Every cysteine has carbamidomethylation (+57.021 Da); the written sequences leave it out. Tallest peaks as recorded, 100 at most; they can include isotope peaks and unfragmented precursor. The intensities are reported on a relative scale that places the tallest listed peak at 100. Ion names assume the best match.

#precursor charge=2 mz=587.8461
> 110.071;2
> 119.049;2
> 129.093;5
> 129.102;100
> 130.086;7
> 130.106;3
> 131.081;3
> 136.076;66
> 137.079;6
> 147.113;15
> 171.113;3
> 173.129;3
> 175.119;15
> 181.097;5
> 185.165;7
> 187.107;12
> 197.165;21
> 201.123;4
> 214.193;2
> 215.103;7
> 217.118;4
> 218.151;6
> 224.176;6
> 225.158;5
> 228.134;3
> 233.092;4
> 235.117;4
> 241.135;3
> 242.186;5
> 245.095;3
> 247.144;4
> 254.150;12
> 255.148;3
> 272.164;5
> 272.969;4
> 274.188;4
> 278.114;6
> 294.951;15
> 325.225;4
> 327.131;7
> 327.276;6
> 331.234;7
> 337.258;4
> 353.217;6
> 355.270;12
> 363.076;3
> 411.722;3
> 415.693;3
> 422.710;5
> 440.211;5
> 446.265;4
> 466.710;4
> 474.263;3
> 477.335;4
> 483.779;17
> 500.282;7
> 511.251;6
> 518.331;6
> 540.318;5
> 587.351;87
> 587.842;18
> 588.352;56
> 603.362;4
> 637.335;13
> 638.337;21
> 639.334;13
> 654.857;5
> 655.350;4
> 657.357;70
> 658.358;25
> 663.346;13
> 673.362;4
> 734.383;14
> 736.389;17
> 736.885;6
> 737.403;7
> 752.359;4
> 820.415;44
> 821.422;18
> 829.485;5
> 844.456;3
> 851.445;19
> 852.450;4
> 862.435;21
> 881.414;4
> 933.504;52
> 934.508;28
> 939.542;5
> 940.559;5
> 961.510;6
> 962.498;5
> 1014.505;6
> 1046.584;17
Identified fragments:
147.113 y1
218.151 y2
331.234 y3
446.265 y4
657.357 y6
820.415 y7
933.504 y8
1046.584 y9
242.186 b2
355.270 b3
518.331 b4
844.456 b7
129.102 y1-H2O
130.086 y1-NH3
201.123 y2-NH3
224.176 b2-H2O
225.158 b2-NH3
337.258 b3-H2O
214.193 a2
327.276 a3
587.842 precursor 2+
327.131 internal PND
440.211 internal PNDL
511.251 internal PNDLA
136.076 Y immonium
130.106 y1-H2O M+1
137.079 Y immonium M+1
658.358 y6 M+1
821.422 y7 M+1
934.508 y8 M+1
Peptide: KIIYPNDLAK, very high
Molecular formula: C55H91N13O15; Calculated mass: 1173.6758 Da; Cleavages seen: 8 of 9; Protein's organism: Homo sapiens

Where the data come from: The sample comes from Homo sapiens. Fragmented using HCD.